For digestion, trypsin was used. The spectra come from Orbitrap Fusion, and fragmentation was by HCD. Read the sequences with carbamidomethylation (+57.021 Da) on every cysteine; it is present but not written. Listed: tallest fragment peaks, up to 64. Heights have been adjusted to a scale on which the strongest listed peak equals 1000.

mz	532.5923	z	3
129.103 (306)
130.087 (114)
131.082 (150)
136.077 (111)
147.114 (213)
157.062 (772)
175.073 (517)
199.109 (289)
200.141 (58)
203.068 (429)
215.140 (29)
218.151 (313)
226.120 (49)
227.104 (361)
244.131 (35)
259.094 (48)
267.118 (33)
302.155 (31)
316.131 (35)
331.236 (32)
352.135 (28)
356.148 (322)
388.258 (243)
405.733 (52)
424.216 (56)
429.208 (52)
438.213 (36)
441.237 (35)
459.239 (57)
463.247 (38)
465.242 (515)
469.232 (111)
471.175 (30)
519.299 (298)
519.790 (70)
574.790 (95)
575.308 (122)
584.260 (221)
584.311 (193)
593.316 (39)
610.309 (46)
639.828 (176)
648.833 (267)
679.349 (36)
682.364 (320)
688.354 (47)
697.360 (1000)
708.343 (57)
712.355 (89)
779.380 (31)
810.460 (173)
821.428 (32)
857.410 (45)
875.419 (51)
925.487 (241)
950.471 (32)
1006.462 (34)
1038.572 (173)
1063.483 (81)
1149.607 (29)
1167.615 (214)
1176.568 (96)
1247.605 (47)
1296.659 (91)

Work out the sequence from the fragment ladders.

Precursor m/z 532.5923, charge 3+, neutral mass 1594.755 Da.

For the y series, read from the C-terminus and start from water plus a proton (19.018):
y1 147.114: +128.096 = K
y2 218.151: +71.037 = A
y3 331.236: +113.085 = L/I
y4 388.258: +57.022 = G
y5 519.299: +131.041 = M
y6 682.364: +163.065 = Y
y7 810.460: +128.096 = K
y8 925.487: +115.027 = D
y9 1038.572: +113.085 = L/I
y10 1167.615: +129.043 = E
y11 1296.659: +129.044 = E
What is left from the last y ion to MH+: 299.10 = a stretch that the mass alone does not identify

The steps fix {299.10}EELDKYMGLAK, where a mass stands for residues that they leave open. L stands for leucine or isoleucine, which have the same mass.

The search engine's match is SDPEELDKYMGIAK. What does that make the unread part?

SDP accounts for the 299.10 gap (calc. 299.112).
The peptide's calculated mass is 1594.755 Da.

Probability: 99%
Peak identities: y1 = 147.114 | y2 = 218.151 | y3 = 331.236 | y4 = 388.258 | y5 = 519.299 | y6 = 682.364 | y7 = 810.460 | y7^2 = 405.733 | y8 = 925.487 | y8^2 = 463.247 | y9 = 1038.572 | y9^2 = 519.790 | y10 = 1167.615 | y10^2 = 584.311 | y11 = 1296.659 | y11^2 = 648.833 | y12^2 = 697.360 | y12^3 = 465.242 | b2 = 203.068 | y1-18 = 129.103 | y1-17 = 130.087 | y2-18 = 200.141 | y10-18 = 1149.607 | y10-18^2 = 575.308 | y11-18^2 = 639.828 | y12-18^2 = 688.354 | a2 = 175.073 | internal PE-28 = 199.109 | internal PE = 227.104 | internal DK = 244.131 | internal EE = 259.094 | internal MGI = 302.155 | internal YMG = 352.135 | internal PEE = 356.148 | internal PEEL = 469.232 | internal DPEE = 471.175 | internal PEELD = 584.260 | internal PEELDK = 712.355 | Y immonium = 136.077